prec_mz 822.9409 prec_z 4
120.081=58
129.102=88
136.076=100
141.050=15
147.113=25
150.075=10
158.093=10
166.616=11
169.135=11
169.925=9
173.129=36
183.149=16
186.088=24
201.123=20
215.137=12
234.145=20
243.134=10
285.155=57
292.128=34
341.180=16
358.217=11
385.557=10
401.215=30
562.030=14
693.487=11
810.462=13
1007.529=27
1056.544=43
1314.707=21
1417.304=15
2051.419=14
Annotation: imm(Y) at 136.076, y1-H2O at 129.102, int(GNL) at 285.155, y9 at 1007.529, y1 at 147.113, y12 at 1314.707, y2 at 234.145, int(SGPV) at 341.180, b8 at 810.462
Top candidate: VKELSGPVSTSYTVEGNLLGHISIMVTELSK (60%)

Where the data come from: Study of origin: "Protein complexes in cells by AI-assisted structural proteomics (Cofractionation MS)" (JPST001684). Organism(s): Bacillus subtilis subsp. subtilis str. 168. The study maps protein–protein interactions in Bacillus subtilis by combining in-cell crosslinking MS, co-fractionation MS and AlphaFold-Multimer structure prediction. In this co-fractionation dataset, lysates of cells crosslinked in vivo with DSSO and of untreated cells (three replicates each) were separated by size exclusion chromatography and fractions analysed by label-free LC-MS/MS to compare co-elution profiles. The digest was prepared with trypsin. Run on Q Exactive.